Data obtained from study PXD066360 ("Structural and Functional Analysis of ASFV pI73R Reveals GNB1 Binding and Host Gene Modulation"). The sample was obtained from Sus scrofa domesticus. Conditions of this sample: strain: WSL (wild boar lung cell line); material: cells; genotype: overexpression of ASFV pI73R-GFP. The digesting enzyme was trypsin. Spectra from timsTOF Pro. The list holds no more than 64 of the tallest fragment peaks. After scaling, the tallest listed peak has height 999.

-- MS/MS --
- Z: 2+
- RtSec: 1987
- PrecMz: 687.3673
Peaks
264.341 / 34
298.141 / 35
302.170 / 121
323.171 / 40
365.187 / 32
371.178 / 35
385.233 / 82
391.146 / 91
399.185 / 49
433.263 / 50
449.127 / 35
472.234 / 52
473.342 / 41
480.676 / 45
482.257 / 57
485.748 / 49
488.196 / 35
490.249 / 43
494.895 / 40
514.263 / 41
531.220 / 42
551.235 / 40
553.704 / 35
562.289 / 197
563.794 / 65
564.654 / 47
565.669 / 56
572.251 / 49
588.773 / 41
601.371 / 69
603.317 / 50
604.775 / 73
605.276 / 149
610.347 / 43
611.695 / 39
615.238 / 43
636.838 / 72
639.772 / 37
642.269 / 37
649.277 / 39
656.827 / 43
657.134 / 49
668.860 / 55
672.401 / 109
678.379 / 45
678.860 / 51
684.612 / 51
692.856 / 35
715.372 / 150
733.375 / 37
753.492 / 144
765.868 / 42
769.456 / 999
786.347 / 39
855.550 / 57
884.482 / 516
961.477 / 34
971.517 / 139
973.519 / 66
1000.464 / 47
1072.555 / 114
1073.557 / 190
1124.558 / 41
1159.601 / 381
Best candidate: TISTSDPAEALIR
Posterior probability: 0.99
Theoretical neutral mass: 1372.7198 Da
Precursor error: +0.2 ppm
Backbone bonds with an ion: 8 of 12
Measured neutral mass: 1372.720 Da
Order not fixed by the main ion series: E9-R13
Peak annotations: 601.371 is y5 | 672.401 is y6 | 769.456 is y7 | 385.233 is y7²⁺ | 884.482 is y8 | 971.517 is y9 | 1072.555 is y10 | 1159.601 is y11 | 636.838 is y12²⁺ | 302.170 is b3 | 490.249 is b5 | 605.276 is b6 | 472.234 is b5-H2O | 678.860 is precursor-NH3²⁺ | 298.141 is int. PAE | 391.146 is int. STSD | 482.257 is int. PAEAL